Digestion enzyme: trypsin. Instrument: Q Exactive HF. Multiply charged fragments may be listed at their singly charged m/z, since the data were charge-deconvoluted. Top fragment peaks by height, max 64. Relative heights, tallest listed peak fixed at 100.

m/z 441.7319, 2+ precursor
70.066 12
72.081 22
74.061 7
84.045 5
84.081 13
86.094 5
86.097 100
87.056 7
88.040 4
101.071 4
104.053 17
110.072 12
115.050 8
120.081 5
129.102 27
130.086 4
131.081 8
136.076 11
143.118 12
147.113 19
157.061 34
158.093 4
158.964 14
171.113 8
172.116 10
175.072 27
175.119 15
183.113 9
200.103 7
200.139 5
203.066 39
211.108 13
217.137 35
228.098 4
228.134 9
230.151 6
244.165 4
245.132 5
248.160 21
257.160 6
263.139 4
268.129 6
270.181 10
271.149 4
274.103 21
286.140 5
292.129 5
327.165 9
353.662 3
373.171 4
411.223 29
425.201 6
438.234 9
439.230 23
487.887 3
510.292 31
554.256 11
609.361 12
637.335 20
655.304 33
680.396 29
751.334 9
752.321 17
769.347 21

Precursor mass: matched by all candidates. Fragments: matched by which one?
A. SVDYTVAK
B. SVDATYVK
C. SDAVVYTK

Answer: C
Per candidate, the matched b and y ions number 1 for A, 3 for B and 9 for C.

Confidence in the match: firm
Interpreted peaks:
ion	m/z
y1	147.113
y2	248.160
y3	411.223
y4	510.292
y5	609.361
y6	680.396
b2	203.066
b3	274.103
b4	373.171
y1-H2O	129.102
y1-NH3	130.086
y2-H2O	230.151
a2	175.072
AVV internal	270.181
DAV internal	286.140
imm. V	72.081
imm. T	74.061
imm. K-NH3	84.081
imm. D	88.040
imm. Y	136.076